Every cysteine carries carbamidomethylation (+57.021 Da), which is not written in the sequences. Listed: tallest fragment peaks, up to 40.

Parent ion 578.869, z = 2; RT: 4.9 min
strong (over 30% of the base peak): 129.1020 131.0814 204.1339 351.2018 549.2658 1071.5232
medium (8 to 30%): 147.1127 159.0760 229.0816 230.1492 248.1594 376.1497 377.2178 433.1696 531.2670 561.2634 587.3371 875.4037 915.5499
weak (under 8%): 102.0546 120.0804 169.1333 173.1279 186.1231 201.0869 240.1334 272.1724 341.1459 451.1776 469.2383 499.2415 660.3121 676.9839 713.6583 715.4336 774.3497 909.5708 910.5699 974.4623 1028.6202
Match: KLTVKPIETK
How sure: probable
Competing matches: n/a
Formula: C53H97N13O15 | Monoisotopic mass: 1155.7227 Da | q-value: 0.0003
Explained peaks: 129.1020 y1-18, 915.5499 y8, 230.1492 y2-18, 147.1127 y1, 587.3371 y5, 248.1594 y2, 715.4336 y6, 1028.6202 y9, 910.5699 b8 M+1, 909.5708 b8, 102.0546 immonium E

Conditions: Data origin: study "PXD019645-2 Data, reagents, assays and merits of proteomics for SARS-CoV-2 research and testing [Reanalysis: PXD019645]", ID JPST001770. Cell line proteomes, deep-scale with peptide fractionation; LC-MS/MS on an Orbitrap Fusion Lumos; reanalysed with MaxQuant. For digestion, trypsin was used. Acquisition was done on Orbitrap Fusion Lumos.